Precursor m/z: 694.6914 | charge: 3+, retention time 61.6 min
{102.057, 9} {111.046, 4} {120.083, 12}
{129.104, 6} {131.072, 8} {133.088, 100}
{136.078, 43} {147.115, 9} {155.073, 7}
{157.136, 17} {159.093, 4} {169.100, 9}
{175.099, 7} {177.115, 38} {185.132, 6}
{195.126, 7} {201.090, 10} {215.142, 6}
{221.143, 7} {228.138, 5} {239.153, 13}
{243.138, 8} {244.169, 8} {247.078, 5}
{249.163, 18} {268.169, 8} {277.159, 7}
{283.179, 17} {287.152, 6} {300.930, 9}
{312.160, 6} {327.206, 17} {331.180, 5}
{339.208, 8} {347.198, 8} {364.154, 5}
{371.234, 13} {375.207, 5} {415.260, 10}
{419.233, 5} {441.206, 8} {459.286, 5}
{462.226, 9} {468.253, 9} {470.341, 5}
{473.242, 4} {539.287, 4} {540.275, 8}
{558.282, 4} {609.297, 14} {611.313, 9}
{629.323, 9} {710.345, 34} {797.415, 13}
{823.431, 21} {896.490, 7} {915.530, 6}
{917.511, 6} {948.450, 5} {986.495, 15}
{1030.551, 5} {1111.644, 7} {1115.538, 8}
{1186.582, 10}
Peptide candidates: {"ESLEVAPAVAEYLTFDAEK": 0.99}
Mods: none | Molecular formula: C94H144N20O33 | Bond coverage: 12 of 18 | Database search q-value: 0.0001 | Protein match: Small ribosomal subunit protein uS4 (rpsD, A0A1D2KMZ7) | Protein positions: 153-171 | Species: Brochothrix thermosphacta | Precursor neutral mass: 2081.052 Da | Residues the ladder does not order: E1-V5, P7-A8, A17-E18
Fragment annotation: 136.078 is Y immonium, 710.345 is y6, 823.431 is y7, 986.495 is y8, 609.297 is y5, 797.415 is b8, 120.083 is F immonium, 1186.582 is y10, 611.313 is b6-H2O, 468.253 is int PAVAE, 102.057 is a1, 629.323 is b6, 147.115 is y1, 462.226 is y4, 1115.538 is y9, 339.208 is int VAPA, 540.275 is b5-H2O, 268.169 is int VAP, 441.206 is b4-H2O, 347.198 is y3, 896.490 is b9, 312.160 is b3-H2O, 129.104 is y1-H2O, 364.154 is int AEY, 558.282 is b5

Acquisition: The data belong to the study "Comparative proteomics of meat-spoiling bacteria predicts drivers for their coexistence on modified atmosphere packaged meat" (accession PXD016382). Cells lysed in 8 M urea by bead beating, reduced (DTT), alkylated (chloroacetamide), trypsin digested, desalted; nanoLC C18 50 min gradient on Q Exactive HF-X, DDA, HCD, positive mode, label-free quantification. Protease used: trypsin. Acquired on Q Exactive HF-X with HCD.